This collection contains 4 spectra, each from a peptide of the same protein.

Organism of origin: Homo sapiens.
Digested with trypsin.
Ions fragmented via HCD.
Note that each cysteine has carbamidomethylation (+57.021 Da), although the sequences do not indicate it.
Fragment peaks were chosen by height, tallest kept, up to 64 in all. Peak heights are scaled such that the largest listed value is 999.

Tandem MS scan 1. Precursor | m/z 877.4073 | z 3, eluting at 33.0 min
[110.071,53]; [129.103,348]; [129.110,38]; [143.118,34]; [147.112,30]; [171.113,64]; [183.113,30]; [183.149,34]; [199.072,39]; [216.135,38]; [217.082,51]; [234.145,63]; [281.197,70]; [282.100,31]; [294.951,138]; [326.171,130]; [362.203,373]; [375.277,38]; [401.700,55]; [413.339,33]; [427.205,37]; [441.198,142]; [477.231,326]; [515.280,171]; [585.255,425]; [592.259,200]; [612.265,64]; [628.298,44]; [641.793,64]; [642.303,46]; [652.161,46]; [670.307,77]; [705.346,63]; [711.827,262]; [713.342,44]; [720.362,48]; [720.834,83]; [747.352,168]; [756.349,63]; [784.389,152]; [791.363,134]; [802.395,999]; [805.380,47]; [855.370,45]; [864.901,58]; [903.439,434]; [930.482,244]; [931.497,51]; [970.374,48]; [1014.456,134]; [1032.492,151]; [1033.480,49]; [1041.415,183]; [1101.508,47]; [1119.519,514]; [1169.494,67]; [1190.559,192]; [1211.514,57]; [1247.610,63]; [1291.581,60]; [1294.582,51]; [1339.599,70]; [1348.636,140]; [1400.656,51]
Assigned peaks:
y1 +K	147.112
y2 +S	234.145
y4 +GA	362.203
y5 +D	477.231
y6 +D	592.259
y7 +L	705.346
y8 +P	802.395
y8²⁺	401.700
y9 +T	903.439
y10 +E	1032.492
y11 +S	1119.519
y12 +A	1190.559
y13 +T	1291.581
y14 +G	1348.636
b5	515.280
b11	1169.494
b11²⁺	585.255
b12²⁺ +L	641.793
b13 +G	1339.599
b13²⁺	670.307
b14²⁺ +T	720.834
b15²⁺ +A	756.349
y1-H2O	129.103
y2-H2O	216.135
y8-H2O	784.389
y10-H2O	1014.456
y11-H2O	1101.508
b2-NH3	183.113
b3-H2O	281.197
b14-H2O²⁺	711.827
b15-H2O²⁺	747.352
b16-NH3²⁺	791.363
b17-H2O²⁺	855.370
AV-CO internal	143.118
AV internal	171.113
TD-H2O internal	199.072
TD internal	217.082
PLD internal	326.171
PLDD internal	441.198
imm H	110.071
Interpretation: KAVTDTHEN(deam)GDLGTASETPLDDGASK (confidence 0.99)

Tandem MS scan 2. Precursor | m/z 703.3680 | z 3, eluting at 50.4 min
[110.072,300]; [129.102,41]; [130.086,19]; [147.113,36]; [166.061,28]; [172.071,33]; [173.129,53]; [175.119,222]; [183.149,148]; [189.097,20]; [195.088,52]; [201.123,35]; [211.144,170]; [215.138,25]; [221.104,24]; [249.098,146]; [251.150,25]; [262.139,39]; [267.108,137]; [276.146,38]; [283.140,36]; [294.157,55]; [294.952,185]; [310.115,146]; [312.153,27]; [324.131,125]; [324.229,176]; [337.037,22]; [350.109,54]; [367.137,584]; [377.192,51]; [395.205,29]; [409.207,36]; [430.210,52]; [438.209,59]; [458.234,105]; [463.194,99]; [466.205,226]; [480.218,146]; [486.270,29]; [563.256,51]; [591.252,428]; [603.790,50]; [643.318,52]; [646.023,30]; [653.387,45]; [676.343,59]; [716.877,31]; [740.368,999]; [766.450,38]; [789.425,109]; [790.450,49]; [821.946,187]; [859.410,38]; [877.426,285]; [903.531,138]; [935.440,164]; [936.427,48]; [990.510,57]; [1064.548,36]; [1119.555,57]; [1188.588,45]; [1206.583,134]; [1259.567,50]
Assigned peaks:
y1 +R	175.119
y4 +PAD	458.234
y6 +GQ	643.318
y7 +P	740.368
y8 +H	877.426
y9 +I	990.510
y10 +E	1119.555
y11 +S	1206.583
y11²⁺	603.790
y13²⁺ +LI	716.877
y15²⁺ +PI	821.946
b2 +(carb)-EH	310.115
b3 +G	367.137
b4 +V	466.205
b5 +P	563.256
b6 +I	676.343
b7 +L	789.425
y8-H2O	859.410
y8-H2O²⁺	430.210
y11-H2O	1188.588
b9-H2O²⁺	486.270
a4	438.209
IS-CO internal	173.129
PI-CO internal	183.149
HG internal	195.088
IS internal	201.123
PI internal	211.144
IH internal	251.150
PGQ internal	283.140
HGV internal	294.157
PIL internal	324.229
PILISE internal	653.387
imm H	110.072
Interpretation: (carb)-EHGVPILISEIHPGQPADR (confidence 0.99)

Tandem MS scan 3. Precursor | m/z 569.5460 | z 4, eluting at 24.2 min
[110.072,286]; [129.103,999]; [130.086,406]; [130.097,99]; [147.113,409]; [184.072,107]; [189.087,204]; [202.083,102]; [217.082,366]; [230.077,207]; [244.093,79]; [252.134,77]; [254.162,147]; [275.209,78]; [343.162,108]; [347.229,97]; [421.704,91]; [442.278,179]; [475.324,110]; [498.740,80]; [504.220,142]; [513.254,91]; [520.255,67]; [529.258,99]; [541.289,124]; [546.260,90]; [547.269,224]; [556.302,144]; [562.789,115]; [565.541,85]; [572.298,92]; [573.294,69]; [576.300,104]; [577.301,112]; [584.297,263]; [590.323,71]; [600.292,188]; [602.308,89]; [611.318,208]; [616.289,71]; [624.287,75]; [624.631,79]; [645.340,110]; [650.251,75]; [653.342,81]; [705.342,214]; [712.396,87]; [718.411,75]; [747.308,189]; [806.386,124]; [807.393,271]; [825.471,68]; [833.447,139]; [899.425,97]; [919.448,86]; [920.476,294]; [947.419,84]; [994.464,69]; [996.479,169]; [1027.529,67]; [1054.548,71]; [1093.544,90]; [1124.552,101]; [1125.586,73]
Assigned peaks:
y1 +K	147.113
y2 +K	275.209
y4 +SL	475.324
y6 +QD	718.411
y10²⁺	562.789
y11²⁺ +P	611.318
y16³⁺	602.308
b2 +ND	230.077
b3 +L	343.162
b9	1054.548
b10²⁺ +P	576.300
b12²⁺ +PG	653.342
y1-H2O	129.103
y1-NH3	130.086
a2	202.083
PPG internal	252.134
PPGHD internal	504.220
PGHDQD internal	650.251
imm H	110.072
Interpretation: NDLKRPMQAPPGHDQDSLKK (confidence 0.99)

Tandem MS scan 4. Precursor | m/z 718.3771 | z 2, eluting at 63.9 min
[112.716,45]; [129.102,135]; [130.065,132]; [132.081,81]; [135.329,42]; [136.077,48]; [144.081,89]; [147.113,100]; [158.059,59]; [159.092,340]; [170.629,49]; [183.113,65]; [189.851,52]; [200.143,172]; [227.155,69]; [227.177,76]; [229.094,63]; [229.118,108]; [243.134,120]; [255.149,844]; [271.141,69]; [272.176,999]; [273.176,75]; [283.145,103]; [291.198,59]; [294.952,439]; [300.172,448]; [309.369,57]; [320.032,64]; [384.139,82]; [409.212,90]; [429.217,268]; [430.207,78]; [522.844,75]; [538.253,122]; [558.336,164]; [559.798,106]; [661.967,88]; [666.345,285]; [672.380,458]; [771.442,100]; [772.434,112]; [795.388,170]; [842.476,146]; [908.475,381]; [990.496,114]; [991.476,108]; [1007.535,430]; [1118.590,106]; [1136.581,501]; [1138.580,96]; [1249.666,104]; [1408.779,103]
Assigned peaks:
y1 +K	147.113
y3 +FD	409.212
y4 +E	538.253
y5 +K	666.345
y6 +E	795.388
y7 +L	908.475
y8 +V	1007.535
y9 +E	1136.581
y10 +L	1249.666
b2 +WL	300.172
b3 +E	429.217
y1-H2O	129.102
y9-H2O	1118.590
y9-H2O²⁺	559.798
a2	272.176
EV internal	229.118
LE internal	243.134
imm W	159.092
Interpretation: WLEVLEKEFDK (confidence 0.99)

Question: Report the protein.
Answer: Golgi-associated PDZ and coiled-coil motif-containing protein (GOPC, Q9HD26).

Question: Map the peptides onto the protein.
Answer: WLEVLEKEFDK (33-43), NDLKRPMQAPPGHDQDSLKK (260-279), EHGVPILISEIHPGQPADR (308-326), KAVTDTHENGDLGTASETPLDDGASK (424-449).

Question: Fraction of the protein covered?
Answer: Coverage 16% (76/462 residues).